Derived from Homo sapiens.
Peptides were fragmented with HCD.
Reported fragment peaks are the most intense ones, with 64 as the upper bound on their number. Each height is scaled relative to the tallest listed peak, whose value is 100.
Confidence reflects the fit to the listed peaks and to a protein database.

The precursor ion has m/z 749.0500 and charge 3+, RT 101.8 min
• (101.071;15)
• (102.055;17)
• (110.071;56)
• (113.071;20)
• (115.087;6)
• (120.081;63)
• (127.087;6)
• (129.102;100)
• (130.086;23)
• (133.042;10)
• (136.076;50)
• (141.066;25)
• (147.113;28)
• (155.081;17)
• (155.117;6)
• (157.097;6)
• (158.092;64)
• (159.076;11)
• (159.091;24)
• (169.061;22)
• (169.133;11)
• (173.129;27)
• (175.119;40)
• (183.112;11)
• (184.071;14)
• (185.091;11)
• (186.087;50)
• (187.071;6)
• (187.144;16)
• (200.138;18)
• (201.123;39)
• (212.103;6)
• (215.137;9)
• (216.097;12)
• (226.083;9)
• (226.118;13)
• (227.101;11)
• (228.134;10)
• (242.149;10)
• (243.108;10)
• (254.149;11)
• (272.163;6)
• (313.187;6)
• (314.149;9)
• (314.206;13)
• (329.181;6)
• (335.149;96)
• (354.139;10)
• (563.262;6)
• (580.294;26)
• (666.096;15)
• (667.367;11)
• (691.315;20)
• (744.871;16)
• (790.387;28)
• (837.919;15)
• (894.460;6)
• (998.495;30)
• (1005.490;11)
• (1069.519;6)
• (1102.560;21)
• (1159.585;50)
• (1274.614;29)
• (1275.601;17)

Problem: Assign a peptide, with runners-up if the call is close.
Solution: NAGSGALSVTIDGPSKVQLDC(+57.02)R
Reliability: high
Close rivals: none found

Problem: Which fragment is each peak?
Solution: 101.071 -> imm(Q); 133.042 -> imm(C(cam)); 158.092 -> a2; 169.061 -> b2-NH3; 175.119 -> y1; 186.087 -> b2; 216.097 -> internal AGS; 226.083 -> b3-NH3; 242.149 -> internal GAL; 243.108 -> b3; 313.187 -> internal PSK; 314.206 -> internal VTI; 329.181 -> internal SGAL; 335.149 -> y2; 563.262 -> y4; 580.294 -> y10^2; 691.315 -> y5; 744.871 -> y13^2; 790.387 -> y6; 837.919 -> y15^2; 894.460 -> y16^2; 1069.519 -> b12-NH3; 1102.560 -> y9; 1159.585 -> y10; 1274.614 -> y11

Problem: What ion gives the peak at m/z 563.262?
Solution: The peak at m/z 563.262 is assigned to y4, which represents the last 4 residues (LDCR), charge 1+.